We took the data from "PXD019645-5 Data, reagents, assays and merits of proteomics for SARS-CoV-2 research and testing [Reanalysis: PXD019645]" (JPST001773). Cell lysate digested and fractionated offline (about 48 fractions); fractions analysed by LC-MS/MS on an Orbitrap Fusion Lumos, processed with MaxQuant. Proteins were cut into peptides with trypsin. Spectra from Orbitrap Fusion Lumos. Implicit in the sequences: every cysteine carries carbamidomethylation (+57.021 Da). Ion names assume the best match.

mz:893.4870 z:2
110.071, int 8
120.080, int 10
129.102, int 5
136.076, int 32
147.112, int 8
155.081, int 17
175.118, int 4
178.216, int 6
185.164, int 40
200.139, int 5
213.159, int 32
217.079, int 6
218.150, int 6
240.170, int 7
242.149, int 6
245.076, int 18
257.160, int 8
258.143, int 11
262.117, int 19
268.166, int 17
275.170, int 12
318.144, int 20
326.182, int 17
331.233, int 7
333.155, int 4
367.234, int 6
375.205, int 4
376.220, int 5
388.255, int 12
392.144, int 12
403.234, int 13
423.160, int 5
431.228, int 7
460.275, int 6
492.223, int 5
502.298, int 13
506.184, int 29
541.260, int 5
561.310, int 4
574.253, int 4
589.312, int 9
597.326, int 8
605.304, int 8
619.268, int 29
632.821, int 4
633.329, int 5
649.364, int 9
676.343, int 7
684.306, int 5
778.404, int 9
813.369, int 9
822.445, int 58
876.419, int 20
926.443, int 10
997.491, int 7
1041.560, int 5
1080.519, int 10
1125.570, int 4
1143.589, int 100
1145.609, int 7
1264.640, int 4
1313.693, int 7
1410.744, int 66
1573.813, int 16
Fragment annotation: y1 (147.112); y2 (218.150); y3 (331.233); y4 (460.275); y7 (822.445); y10 (1143.589); y12 (1313.693); y13 (1410.744); y14 (1573.813); b2 (213.159); b3 (376.220); y1-H2O (129.102); y2-H2O (200.139); y10-H2O (1125.570); y14-H2O++ (778.404); a2 (185.164); internal PG (155.081); internal PGL (268.166); internal YPG (318.144); internal IYPG (431.228); internal PGLPSH (589.312); internal PQHEL (605.304); internal PQHELA (676.343); immonium H (110.071); immonium Y (136.076)
Top hit: VIYPGLPSHPQHELAK (almost certain, 99%)
Modifications: none
Theoretical neutral mass: 1784.9574 Da
Intensity explained: 57%
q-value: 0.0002